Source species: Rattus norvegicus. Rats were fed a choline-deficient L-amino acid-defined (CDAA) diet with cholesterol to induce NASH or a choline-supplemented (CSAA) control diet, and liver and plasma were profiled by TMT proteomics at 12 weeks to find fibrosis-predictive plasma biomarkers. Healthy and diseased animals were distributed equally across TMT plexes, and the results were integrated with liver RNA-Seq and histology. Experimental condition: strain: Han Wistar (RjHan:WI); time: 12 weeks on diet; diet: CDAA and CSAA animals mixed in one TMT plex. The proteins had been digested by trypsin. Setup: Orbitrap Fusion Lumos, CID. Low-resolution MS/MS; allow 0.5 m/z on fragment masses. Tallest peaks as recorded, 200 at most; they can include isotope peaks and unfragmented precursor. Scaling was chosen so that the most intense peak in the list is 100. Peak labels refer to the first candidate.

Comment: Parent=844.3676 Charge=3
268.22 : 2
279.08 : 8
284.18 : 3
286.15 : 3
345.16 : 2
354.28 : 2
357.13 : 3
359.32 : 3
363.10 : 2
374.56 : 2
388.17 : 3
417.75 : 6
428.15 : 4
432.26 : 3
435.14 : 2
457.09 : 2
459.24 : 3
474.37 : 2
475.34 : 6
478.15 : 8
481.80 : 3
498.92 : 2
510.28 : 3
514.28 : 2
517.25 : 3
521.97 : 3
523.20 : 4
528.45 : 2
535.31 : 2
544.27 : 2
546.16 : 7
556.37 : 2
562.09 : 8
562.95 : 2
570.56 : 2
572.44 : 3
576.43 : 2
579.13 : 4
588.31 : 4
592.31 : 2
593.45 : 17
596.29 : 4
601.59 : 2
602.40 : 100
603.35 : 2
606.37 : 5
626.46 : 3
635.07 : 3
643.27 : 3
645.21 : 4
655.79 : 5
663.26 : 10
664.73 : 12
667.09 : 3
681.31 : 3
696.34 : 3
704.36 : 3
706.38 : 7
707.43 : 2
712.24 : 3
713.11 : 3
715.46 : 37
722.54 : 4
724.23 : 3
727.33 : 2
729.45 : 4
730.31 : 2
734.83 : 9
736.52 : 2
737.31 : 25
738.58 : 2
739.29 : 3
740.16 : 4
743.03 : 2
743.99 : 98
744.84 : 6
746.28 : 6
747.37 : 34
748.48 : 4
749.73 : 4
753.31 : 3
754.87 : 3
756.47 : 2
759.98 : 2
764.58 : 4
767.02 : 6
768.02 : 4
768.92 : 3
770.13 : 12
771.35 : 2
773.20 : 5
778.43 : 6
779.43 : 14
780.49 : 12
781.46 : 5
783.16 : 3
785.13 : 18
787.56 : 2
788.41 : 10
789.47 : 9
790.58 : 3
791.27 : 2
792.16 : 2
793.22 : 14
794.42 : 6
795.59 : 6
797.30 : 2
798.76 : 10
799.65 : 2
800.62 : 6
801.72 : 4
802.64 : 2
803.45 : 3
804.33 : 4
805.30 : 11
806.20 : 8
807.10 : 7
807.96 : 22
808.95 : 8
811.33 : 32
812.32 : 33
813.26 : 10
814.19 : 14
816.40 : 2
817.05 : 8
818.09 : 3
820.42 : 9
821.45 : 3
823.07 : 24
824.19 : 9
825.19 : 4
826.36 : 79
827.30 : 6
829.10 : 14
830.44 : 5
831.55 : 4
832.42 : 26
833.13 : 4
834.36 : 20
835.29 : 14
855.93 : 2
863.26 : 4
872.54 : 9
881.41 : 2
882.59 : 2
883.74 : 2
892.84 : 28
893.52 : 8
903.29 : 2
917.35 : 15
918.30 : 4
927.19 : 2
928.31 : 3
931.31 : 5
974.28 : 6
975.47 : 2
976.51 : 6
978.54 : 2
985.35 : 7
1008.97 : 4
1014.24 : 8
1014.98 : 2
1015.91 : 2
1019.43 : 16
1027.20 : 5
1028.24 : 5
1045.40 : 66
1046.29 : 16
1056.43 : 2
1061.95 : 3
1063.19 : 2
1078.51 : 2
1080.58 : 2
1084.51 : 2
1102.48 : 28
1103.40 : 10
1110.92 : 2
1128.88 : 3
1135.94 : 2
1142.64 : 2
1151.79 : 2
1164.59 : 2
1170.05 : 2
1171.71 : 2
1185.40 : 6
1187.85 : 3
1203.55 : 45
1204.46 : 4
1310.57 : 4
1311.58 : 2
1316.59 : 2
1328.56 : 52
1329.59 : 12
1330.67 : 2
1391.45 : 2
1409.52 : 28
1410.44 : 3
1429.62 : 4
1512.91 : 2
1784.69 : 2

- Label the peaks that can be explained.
  478.15 (y4); 747.37 (y7); 834.36 (y8); 1019.43 (y10); 1203.55 (y12); 602.40 (y12++); 1429.62 (y14); 715.46 (y14++); 743.99 (y15++); 779.43 (y16++); 807.96 (y17++); 872.54 (y18++); 788.41 (b6); 917.35 (b7); 974.28 (b8); 1045.40 (b9); 1102.48 (b10); 1328.56 (b12); 664.73 (b12++); 785.13 (b15++); 1784.69 (b17); 892.84 (b17++); 345.16 (y3-H2O); 816.40 (y8-H2O); 593.45 (y12-H2O++); 734.83 (y15-H2O++); 748.48 (y7 M+1); 835.29 (y8 M+1); 918.30 (b7 M+1); 975.47 (b8 M+1); 1046.29 (b9 M+1); 1103.40 (b10 M+1); 1204.46 (y12 M+1); 1329.59 (b12 M+1)

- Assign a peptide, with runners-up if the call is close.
  (+42.01)-M(+15.99)ERSPEEGAGPEPSGQSPATDSTR, almost certain

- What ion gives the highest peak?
  Ion: y12++. m/z: 602.40. Corresponds to the last 12 residues (PSGQSPATDSTR), charge 2+.

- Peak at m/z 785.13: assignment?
  For m/z 785.13, the assignment is b15++: the first 15 residues (MERSPEEGAGPEPSG), charge 2+.

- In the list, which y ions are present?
  y4, y7, y8, y10, y12, y14, y15, y16, y17 and y18.

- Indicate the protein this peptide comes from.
  Extended synaptotagmin-1 (Esyt1, Q9Z1X1), residues 1 to 24.